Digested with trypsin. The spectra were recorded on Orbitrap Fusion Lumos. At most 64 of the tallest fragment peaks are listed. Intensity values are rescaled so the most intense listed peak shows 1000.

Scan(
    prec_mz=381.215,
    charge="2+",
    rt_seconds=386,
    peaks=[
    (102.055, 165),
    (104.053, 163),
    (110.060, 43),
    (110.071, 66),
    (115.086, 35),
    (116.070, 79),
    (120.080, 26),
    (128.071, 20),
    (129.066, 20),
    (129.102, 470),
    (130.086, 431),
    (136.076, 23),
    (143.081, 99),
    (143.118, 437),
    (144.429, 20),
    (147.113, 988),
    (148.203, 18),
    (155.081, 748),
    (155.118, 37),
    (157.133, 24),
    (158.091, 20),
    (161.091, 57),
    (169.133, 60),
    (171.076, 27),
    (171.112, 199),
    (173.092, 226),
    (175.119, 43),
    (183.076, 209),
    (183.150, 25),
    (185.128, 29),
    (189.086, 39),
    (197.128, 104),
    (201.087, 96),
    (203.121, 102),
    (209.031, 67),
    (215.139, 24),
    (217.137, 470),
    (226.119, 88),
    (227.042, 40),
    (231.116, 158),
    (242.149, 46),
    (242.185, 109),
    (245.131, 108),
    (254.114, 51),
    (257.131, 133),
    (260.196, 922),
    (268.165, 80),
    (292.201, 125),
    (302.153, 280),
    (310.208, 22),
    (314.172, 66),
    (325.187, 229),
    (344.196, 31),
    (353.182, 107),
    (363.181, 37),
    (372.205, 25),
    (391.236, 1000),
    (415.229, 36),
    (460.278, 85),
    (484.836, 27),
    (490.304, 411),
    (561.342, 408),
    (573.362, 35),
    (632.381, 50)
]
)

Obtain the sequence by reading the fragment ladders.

The uncharged mass of the precursor at m/z 381.215 (2+) is 760.415 Da.

With water plus a proton (19.018) as the starting point, the y ladder from the C-terminus reads:
y1 147.113: +128.095 = K
y2 260.196: +113.083 = L/I
y3 391.236: +131.040 = M
y4 490.304: +99.068 = V
y5 561.342: +71.038 = A
y6 632.381: +71.039 = A
Final y -> MH+: 129.04 = E

Sequence matched: EAAVMLK (theoretical mass 760.415 Da). The steps do not tell L from I, so the letters chosen there are not shown by the ladders.

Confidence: confident, 99%
Explained peaks: [(391.236, "y3"), (147.113, "y1"), (260.196, "y2"), (129.102, "y1-H2O"), (217.137, "internal ML-CO"), (143.118, "internal AV-CO"), (130.086, "y1-NH3"), (490.304, "y4"), (561.342, "y5"), (302.153, "internal AVM"), (173.092, "a2"), (183.076, "b2-H2O"), (171.112, "internal AV"), (102.055, "a1"), (104.053, "imm(M)"), (231.116, "internal VM"), (242.185, "y2-H2O"), (245.131, "internal ML"), (353.182, "b4-H2O"), (203.121, "internal VM-CO"), (143.081, "internal AA"), (201.087, "b2"), (254.114, "b3-H2O"), (632.381, "y6"), (242.149, "internal AAV"), (115.086, "internal AA-CO"), (372.205, "precursor-H2O++")]